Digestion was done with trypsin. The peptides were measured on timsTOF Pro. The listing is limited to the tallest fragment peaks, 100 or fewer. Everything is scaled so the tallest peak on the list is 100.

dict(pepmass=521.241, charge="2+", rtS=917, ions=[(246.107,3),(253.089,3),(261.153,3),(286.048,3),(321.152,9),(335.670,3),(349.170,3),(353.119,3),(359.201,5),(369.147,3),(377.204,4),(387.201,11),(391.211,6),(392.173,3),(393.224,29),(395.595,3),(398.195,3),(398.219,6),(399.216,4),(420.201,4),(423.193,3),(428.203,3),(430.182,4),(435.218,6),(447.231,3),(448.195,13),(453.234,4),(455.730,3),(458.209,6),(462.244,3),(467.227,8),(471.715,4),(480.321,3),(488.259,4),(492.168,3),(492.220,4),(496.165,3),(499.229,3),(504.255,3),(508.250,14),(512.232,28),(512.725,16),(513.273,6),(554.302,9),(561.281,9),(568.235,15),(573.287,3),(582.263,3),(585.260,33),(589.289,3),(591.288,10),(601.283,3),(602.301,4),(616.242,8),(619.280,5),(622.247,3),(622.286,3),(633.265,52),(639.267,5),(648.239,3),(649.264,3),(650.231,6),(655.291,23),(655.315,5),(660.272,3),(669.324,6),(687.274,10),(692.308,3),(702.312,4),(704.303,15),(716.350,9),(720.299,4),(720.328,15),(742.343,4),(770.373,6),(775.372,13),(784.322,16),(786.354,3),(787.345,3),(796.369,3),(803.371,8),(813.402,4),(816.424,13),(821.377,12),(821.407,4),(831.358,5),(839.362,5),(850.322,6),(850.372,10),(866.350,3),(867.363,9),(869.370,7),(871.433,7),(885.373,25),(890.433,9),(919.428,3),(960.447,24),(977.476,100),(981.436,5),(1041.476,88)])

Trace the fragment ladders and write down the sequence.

The 2+ precursor at m/z 521.241 corresponds to a neutral mass of 1040.467 Da.

y ladder, read from the C-terminal end, beginning with water plus a proton (19.018):
y? 393.224: +374.206 = a gap, not read here
y? 508.250: +115.026 = D
y? 655.291: +147.041 = M(+15.99)
y? 784.322: +129.031 = E
y? 885.373: +101.051 = T
What remains between the final y ion and the whole peptide (MH+)? 156.10 = R

Reading the b ions from the N-terminus, with a proton (1.007) as the start:
b? 387.201: +386.194 = a gap, not read here
b? 649.264: +262.063 = a gap that may be D + M(+15.99), or M + M (this step gives no order)
b? 720.299: +71.035 = A
b? 867.363: +147.064 = F
From the final b ion to the full peptide (MH+, water subtracted): 156.10 = R

The peptide RTEM(ox)DAFR is the match, with a theoretical mass of 1040.471 Da.

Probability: 99%
Marked peaks: 393.22 y(3), 508.25 y(4), 655.29 y(5), 784.32 y(6), 885.37 y(7), 387.20 b(3), 649.26 b(5), 720.30 b(6), 867.36 b(7), 591.29 y(5)-CH4SO, 720.33 y(6)-CH4SO, 821.38 y(7)-CH4SO, 585.26 b(5)-CH4SO, 803.37 b(7)-CH4SO, 359.20 a(3), 512.23 p-H2O++, 512.73 p-NH3++, 1041.48 p